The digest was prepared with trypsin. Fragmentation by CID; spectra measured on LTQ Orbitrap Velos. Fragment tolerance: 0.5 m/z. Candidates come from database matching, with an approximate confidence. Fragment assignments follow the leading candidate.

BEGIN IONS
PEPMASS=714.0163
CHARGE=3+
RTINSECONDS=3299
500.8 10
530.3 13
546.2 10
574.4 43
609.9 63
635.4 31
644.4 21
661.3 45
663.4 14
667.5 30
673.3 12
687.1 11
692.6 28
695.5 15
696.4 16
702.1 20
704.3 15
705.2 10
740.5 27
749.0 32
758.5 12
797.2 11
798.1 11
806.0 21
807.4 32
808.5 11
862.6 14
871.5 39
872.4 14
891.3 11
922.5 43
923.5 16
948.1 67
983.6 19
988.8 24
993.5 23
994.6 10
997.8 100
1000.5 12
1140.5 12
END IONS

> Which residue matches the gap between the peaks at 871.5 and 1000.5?
The peaks are 129.0 apart, matching glutamate (E) with residue mass 129.0.

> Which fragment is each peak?
500.8 b_8++, 530.3 y_5, 546.2 b_4, 574.4 b_9++, 609.9 b_10++, 635.4 y_11++, 644.4 y_6, 661.3 b_5, 667.5 b_11++, 749.0 b_12++, 758.5 b_6, 798.1 y_14++, 806.0 b_13++, 807.4 y_7, 808.5 y_7 iso1, 871.5 b_7, 872.4 b_7 iso1, 891.3 b_15++, 922.5 y_8, 923.5 y_8 iso1, 948.1 b_16++, 983.6 y_17-H2O++ or b_8-NH3, 993.5 y_9, 994.6 y_9 iso1, 997.8 b_17++, 1000.5 b_8, 1140.5 y_10

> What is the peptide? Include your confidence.
REFLDPIEM[Oxidation]ADYNGNLVK [near certain]

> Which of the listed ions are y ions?
y5, y6, y7, y8, y9, y10, y11 and y14.

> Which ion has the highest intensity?
m/z 997.8 is b_17++: the first 17 residues (REFLDPIEMADYNGNLV), charge 2+.